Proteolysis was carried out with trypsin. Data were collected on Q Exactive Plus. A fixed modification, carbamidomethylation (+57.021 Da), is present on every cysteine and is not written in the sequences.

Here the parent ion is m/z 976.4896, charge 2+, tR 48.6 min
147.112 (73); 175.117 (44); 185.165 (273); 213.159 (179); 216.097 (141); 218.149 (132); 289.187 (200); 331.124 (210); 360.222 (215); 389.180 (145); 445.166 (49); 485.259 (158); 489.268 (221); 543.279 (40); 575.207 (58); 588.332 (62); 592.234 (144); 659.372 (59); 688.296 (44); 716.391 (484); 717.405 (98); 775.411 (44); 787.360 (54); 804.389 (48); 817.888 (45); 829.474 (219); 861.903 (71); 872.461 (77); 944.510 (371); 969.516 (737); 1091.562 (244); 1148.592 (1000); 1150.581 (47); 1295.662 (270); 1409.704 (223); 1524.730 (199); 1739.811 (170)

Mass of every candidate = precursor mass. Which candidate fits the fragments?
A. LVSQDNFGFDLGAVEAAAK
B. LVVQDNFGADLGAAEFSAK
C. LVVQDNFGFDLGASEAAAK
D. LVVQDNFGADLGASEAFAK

Select A (LVSQDNFGFDLGAVEAAAK). Matching b and y ions: 19 for A, 4 for B, 7 for C and 4 for D.

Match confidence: 99%
Ion assignments:
147.112  y(1)
218.149  y(2)
289.187  y(3)
360.222  y(4)
489.268  y(5)
588.332  y(6)
659.372  y(7)
716.391  y(8)
829.474  y(9)
944.510  y(10)
1091.562  y(11)
1148.592  y(12)
1295.662  y(13)
1409.704  y(14)
1524.730  y(15)
1739.811  y(17)
213.159  b(2)
543.279  b(5)
804.389  b(7)
817.888  y(16)-H2O^2
861.903  y(17)-NH3^2
787.360  b(7)-NH3
185.165  a(2)
216.097  int SQ
331.124  int SQD
445.166  int SQDN